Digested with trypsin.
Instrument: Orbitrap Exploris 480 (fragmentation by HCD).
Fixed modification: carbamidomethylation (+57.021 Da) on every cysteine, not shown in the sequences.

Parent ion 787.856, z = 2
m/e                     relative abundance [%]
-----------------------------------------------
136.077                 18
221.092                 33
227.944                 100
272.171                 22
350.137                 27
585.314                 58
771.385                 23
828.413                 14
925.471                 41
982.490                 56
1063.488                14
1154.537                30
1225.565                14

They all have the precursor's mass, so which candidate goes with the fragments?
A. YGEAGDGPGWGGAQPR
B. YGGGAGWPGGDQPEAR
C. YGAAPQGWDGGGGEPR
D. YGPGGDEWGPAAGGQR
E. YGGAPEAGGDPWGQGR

Answer: A
Matched fragment ions of the b and y series: 10 for A, 1 for B, 2 for C, 1 for D and 1 for E.

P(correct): 99%
Fragment matches: 585.314 = y6, 982.490 = y10, 925.471 = y9, 221.092 = b2, 1154.537 = y12, 350.137 = b3, 771.385 = y7, 272.171 = y2, 136.077 = Y immonium, 1225.565 = y13, 828.413 = y8